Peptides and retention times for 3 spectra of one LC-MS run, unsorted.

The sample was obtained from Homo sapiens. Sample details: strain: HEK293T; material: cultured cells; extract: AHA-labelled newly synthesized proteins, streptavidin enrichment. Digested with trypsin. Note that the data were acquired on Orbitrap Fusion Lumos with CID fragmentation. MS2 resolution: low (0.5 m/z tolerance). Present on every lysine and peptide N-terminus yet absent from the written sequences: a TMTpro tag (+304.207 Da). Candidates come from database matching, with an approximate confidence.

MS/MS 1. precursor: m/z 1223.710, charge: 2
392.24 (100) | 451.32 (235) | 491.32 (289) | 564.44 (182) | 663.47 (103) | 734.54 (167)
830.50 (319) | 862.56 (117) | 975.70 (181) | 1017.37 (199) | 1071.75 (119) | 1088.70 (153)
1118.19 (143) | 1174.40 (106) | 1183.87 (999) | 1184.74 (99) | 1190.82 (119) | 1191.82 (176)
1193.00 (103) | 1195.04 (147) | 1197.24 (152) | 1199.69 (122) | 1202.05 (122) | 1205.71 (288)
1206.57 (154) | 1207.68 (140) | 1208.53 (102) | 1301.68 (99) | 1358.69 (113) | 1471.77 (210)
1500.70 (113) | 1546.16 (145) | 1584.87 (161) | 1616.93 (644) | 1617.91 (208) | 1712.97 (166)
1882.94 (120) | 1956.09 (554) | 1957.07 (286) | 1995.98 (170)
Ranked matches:
* SVPNQPSTNEILQAVLK [99%]
Ion assignments: 392.24 (b1) | 451.32 (y1) | 491.32 (b2) | 564.44 (y2) | 663.47 (y3) | 734.54 (y4) | 830.50 (b5) | 862.56 (y5) | 975.70 (y6) | 1071.75 (y7-NH3) | 1088.70 (y7) | 1199.69 (y8-H2O) | 1358.69 (b10) | 1471.77 (b11) | 1584.87 (b12) | 1616.93 (y12) | 1617.91 (y12+i) | 1712.97 (b13) | 1882.94 (b15) | 1956.09 (y15) | 1957.07 (y15+i) | 1995.98 (b16)
Eluted at 86.1 min

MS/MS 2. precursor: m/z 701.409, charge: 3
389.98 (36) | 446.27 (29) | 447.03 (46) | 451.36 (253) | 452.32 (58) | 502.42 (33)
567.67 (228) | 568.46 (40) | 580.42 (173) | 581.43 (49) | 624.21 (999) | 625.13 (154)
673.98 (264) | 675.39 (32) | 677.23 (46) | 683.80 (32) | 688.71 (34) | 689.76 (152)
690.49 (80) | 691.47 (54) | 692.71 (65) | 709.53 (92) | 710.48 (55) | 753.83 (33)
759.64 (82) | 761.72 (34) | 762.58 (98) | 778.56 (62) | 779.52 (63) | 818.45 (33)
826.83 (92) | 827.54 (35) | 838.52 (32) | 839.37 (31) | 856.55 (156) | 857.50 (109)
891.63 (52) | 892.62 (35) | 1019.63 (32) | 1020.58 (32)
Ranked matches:
* AALFALQNLFEEK [99%]
Ion assignments: 451.36 (y1) | 452.32 (y1+i) | 567.67 (b8(2+)) | 580.42 (y2) | 581.43 (y2+i) | 624.21 (b9(2+)) | 709.53 (y3) | 710.48 (y3+i) | 778.56 (b5) | 826.83 (b12(2+)) | 838.52 (y4-H2O) | 856.55 (y4) | 857.50 (y4+i) | 891.63 (b6) | 892.62 (b6+i) | 1019.63 (b7)
Eluted at 142.5 min

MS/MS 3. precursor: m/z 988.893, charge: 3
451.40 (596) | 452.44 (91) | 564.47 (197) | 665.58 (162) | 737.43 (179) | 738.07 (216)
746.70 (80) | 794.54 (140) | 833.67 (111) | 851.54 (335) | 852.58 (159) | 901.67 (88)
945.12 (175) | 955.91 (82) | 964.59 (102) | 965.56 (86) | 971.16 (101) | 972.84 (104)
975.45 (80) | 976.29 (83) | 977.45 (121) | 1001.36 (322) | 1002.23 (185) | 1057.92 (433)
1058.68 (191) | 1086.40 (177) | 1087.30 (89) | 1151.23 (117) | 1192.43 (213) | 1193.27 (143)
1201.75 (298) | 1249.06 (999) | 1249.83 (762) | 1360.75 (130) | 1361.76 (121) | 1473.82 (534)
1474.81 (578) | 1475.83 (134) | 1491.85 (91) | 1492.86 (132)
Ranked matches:
* LGPVTETETQLPWMLIGETLK [99%]
Ion assignments: 451.40 (y1) | 452.44 (y1+i) | 564.47 (y2) | 665.58 (y3) | 737.43 (b11(2+) or y10-H2O(2+)) | 746.70 (y10(2+)) | 794.54 (y4) | 851.54 (y5) | 852.58 (y5+i) | 901.67 (b6) | 964.59 (y6) | 1001.36 (b15(2+)) | 1057.92 (b16(2+)) | 1086.40 (b17(2+)) | 1192.43 (b19-H2O(2+)) | 1360.75 (b10) | 1361.76 (b10+i) | 1473.82 (b11) | 1491.85 (y10)
Eluted at 156.5 min